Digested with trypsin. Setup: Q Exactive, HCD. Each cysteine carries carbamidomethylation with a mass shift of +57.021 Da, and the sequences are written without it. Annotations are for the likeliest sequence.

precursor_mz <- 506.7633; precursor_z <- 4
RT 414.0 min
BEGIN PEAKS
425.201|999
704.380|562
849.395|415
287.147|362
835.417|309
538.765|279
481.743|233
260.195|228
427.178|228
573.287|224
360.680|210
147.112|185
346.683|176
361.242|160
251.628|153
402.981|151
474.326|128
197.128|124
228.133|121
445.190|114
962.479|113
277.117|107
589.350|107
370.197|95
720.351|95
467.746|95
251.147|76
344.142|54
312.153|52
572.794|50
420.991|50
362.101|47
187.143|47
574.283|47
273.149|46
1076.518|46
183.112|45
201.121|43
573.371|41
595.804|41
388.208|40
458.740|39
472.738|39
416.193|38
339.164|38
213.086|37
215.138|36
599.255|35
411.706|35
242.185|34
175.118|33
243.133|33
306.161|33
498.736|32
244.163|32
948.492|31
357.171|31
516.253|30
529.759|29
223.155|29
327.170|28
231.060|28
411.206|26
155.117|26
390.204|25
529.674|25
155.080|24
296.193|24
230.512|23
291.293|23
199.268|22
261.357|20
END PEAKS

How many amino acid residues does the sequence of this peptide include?
17 amino acid residues.

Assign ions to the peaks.
147.112 → y1
260.195 → y2
361.242 → y3
474.326 → y4
589.350 → y5
704.380 → y6
835.417 → y7
251.147 → b2
388.208 → b3
251.628 → b4++
573.287 → b5
287.147 → b5++
720.351 → b6
360.680 → b6++
849.395 → b7
425.201 → b7++
962.479 → b8
481.743 → b8++
1076.518 → b9
538.765 → b9++
242.185 → y2-H2O
370.197 → b3-H2O
416.193 → b7-H2O++
472.738 → b8-H2O++
529.759 → b9-H2O++
223.155 → a2
187.143 → int. LT-CO
197.128 → int. LT-H2O
215.138 → int. LT
228.133 → int. IN
231.060 → int. DD
243.133 → int. EI
277.117 → int. FE
344.142 → int. DDL
362.101 → int. MDD
445.190 → int. DDLT

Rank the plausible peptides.
HLHNAFEINLMDDLTLK [near certain]

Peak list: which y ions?
y1, y2, y3, y4, y5, y6 and y7.